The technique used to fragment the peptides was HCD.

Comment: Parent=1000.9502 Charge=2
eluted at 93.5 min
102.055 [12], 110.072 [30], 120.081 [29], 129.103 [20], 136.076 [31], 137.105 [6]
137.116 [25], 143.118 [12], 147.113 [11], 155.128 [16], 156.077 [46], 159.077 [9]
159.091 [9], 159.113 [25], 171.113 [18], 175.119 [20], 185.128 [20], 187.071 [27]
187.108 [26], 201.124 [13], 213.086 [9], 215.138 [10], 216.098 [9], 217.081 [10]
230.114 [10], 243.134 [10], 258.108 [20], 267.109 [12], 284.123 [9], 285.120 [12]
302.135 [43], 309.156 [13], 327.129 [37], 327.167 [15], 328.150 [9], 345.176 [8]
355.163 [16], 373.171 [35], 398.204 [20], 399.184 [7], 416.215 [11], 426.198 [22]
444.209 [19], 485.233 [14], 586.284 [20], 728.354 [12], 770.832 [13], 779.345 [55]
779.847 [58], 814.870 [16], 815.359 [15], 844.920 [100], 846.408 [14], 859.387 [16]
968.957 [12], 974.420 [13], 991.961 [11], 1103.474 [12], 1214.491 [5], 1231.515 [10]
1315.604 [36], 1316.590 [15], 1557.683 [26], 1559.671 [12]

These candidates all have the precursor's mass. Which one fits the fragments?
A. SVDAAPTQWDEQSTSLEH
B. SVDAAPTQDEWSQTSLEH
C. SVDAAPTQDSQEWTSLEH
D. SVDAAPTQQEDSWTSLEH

Pick D, SVDAAPTQQEDSWTSLEH.

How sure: very high, 99%
Peak identities:
- y13^2+i, 779.85
- y13^2, 779.35
- y1, 156.08
- b3, 302.14
- b4, 373.17
- immonium H, 110.07
- int(DA), 187.07
- b2, 187.11
- y13, 1557.68
- a2, 159.11
- b5-H2O, 426.20
- int(QE), 258.11
- y5, 586.28
- y3, 398.20
- b5, 444.21
- b4-H2O, 355.16
- y14^2, 814.87
- y7, 859.39
- int(PTQ), 327.17
- y4, 485.23
- int(PTQ-H2O), 309.16
- int(SL), 201.12
- y13-NH3^2, 770.83
- y8, 974.42
- y9, 1103.47
- immonium E, 102.06
- y2-H2O, 267.11
- y2, 285.12
- a5, 416.22
- int(LE-CO), 215.14
- int(TQ), 230.11
- int(LE), 243.13
- y10, 1231.52
- b3-H2O, 284.12
- int(DA-CO), 159.08
- immonium W, 159.09
- a4, 345.18
- y10-NH3, 1214.49